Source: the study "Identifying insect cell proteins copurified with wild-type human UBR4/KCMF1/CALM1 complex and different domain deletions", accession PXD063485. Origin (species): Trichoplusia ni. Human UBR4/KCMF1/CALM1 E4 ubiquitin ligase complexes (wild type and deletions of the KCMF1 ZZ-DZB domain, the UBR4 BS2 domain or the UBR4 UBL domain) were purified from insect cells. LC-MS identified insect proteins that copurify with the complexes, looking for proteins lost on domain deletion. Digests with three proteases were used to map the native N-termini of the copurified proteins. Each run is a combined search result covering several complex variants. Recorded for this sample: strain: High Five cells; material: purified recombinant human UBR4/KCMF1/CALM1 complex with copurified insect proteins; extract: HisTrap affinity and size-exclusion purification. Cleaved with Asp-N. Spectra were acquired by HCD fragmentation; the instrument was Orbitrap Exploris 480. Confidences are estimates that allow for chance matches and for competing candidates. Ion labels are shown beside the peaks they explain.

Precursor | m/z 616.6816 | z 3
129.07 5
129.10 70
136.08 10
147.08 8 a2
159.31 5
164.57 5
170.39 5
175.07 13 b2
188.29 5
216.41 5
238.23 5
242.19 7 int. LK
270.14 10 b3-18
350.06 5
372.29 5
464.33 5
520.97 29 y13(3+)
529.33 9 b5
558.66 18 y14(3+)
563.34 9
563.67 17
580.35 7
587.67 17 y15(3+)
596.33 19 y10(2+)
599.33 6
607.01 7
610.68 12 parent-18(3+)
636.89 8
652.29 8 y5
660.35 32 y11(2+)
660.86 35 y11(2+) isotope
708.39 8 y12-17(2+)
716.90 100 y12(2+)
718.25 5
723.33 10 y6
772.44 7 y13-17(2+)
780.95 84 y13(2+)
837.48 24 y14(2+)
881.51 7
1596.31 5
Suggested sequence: SSLKLQKRLAASVMRC[Carbamidomethyl]
P(correct): 90%
PTMs: carbamidomethylation on C16
Calculated monoisotopic mass: 1847.0233 Da
Mass error: -0.2 ppm
Bonds covered: 8 of 15
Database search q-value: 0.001
From protein: Ribosomal protein L19 (LOC113496638, A0A7E5VTX2)
Protein's organism: Trichoplusia ni
Neutral mass: 1847.023 Da
Termini: one end was not made by the enzyme
Stretches of unproven order: K7-A10, S12-C16